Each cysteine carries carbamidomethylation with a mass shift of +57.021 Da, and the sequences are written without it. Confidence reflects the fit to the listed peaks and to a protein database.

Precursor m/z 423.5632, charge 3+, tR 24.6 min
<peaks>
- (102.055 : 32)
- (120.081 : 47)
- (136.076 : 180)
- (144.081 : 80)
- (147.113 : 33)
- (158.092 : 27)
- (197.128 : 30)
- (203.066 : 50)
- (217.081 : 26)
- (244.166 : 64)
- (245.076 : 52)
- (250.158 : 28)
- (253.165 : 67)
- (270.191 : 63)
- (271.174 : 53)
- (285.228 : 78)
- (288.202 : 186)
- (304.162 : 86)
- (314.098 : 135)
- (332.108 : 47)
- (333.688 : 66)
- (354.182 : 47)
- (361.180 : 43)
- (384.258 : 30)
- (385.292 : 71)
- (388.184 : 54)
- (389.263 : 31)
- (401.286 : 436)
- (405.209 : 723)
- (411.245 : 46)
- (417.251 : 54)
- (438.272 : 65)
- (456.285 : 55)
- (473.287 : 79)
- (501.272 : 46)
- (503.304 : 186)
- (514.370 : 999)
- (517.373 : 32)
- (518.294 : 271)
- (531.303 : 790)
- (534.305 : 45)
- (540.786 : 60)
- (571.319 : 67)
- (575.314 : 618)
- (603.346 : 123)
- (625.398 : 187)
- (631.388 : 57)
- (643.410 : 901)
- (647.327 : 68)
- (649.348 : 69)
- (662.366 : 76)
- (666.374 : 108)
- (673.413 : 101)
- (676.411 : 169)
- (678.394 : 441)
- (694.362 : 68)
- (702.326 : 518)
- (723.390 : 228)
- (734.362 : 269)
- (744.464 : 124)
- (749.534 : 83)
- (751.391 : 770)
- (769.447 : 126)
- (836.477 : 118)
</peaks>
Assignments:
* 304.162 = y2 +ER
* 405.209 = y3 +T
* 518.294 = y4 +I
* 575.314 = y5 +G
* 270.191 = b2 +LR
* 531.303 = b4 +FN
* 694.362 = b5 +Y
* 751.391 = b6 +G
* 158.092 = y1-NH3
* 388.184 = y3-NH3
* 361.180 = y6-NH3++
* 253.165 = b2-NH3
* 734.362 = b6-NH3
* 389.263 = a3
* 666.374 = a5
* 723.390 = a6
* 102.055 = imm(E)
* 120.081 = imm(F)
* 136.076 = imm(Y)
Call: LRFNYGITER [0.99]
PTMs: none | Molecular formula: C57H89N17O16 | Mass error: +0.4 ppm | Share of listed intensity explained: 41% | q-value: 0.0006 | Taxon: Chlamydomonas reinhardtii | Residues whose order the peaks leave open: L1-R2, F3-N4, E9-R10

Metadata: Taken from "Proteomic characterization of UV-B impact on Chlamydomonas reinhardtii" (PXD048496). The biological source of the sample is Chlamydomonas reinhardtii. Experimental condition: material: cells, membrane-enriched pellet; treatment: control (UV-B blocked); time: 16 h; medium: High Salt Medium. Proteins were proteolysed with trypsin. Mass spectrometer: Q Exactive HF.